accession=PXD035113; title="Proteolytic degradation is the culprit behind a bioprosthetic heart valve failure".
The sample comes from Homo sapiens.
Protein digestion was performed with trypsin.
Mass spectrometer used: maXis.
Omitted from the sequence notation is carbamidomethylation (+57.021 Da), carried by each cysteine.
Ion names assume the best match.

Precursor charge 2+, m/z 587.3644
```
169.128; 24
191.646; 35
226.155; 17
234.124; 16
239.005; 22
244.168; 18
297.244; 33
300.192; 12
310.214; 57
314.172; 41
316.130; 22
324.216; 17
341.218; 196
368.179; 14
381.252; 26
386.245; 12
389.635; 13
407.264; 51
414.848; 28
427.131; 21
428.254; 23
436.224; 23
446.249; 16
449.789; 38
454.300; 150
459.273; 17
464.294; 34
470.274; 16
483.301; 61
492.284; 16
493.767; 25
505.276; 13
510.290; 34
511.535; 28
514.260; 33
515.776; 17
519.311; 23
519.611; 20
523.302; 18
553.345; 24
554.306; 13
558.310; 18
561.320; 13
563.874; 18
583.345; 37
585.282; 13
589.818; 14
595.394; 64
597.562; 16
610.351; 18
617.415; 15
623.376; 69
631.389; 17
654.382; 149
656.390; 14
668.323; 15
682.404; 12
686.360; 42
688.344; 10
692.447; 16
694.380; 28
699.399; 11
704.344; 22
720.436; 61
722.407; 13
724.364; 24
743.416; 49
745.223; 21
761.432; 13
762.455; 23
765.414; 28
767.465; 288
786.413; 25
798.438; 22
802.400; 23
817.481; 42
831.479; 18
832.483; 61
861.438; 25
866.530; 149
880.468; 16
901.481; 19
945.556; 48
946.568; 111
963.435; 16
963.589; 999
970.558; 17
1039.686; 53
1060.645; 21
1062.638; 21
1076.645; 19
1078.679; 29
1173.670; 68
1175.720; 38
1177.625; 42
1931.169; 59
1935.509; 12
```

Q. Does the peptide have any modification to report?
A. No reportable modification.

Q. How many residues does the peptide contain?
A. Number of residues: 11.

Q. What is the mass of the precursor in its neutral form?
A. Take the m/z, subtract 1.00728, multiply what remains by 2, and you get 1172.714 Da.

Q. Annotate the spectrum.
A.
  963.589 y9+
  767.465 y7+
  341.218 y3+
  454.300 y4+
  866.530 y8+
  654.382 y6+
  946.568 y9-NH3+
  623.376 internal PVIAEL
  720.436 b7+
  310.214 internal LPV
  407.264 b4+
  314.172 internal IAE
  583.345 y5+
  510.290 internal PVIAE
  381.252 internal PVIA
  244.168 y2+
  226.155 y2-H2O+

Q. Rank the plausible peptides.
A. PLPVIAELPPK
Certainty: 99%
Could also be: none in contention

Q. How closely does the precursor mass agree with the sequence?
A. Theoretical m/z = 587.3657, thus error = -2.3 ppm.

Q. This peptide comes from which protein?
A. Immunoglobulin heavy constant mu (IGHM, P01871), residues 102 to 112; number of other genes with the same peptide: 1.

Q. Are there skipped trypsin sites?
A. None were missed.

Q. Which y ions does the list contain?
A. y2, y3, y4, y5, y6, y7, y8 and y9.